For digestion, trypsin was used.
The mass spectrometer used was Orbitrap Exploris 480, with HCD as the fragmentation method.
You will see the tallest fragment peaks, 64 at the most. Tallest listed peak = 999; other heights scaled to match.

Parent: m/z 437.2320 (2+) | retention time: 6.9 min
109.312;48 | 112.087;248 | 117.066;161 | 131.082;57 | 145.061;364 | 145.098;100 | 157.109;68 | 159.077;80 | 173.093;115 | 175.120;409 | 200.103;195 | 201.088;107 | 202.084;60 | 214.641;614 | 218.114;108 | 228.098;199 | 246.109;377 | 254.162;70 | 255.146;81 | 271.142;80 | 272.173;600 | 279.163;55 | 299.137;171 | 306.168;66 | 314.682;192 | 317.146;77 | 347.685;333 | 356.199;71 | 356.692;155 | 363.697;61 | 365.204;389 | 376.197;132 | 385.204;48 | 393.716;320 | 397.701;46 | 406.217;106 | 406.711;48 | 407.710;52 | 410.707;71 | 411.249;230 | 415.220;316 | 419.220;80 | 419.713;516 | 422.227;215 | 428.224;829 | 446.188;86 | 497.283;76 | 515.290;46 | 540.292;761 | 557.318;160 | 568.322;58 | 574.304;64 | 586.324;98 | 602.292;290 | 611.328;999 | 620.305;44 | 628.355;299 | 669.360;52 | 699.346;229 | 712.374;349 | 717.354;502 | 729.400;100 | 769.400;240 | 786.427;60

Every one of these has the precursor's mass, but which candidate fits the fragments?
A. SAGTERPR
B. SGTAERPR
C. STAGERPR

B; SGTAERPR. The b and y ions that match come to 11 for A, 16 for B and 10 for C.

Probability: 0.99
Identified fragments: 611.328 [y_5-NH3], 428.224 [parent-H2O^2+], 540.292 [y_4-NH3], 272.173 [y_2], 175.120 [y_1], 365.204 [y_6^2+], 246.109 [b_3], 145.061 [b_2], 712.374 [y_6-NH3], 393.716 [y_7^2+], 628.355 [y_5], 602.292 [b_6], 112.087 [R-NH3 immonium], 769.400 [y_7-NH3], 411.249 [y_3-NH3], 699.346 [b_7], 228.098 [b_3-H2O], 314.682 [y_5^2+], 299.137 [b_4-H2O], 117.066 [a_2], 557.318 [y_4], 356.692 [y_6-NH3^2+], 173.093 [TA internal], 218.114 [a_3], 201.088 [AE internal], 729.400 [y_6], 145.098 [TA-CO internal], 446.188 [b_5], 255.146 [y_2-NH3], 159.077 [GT internal], 317.146 [b_4], 356.199 [y_6-H2O^2+], 254.162 [y_2-H2O], 157.109 [y_1-H2O], 306.168 [y_5-NH3^2+], 786.427 [y_7], 131.082 [GT-CO internal], 279.163 [y_4^2+], 385.204 [y_7-NH3^2+]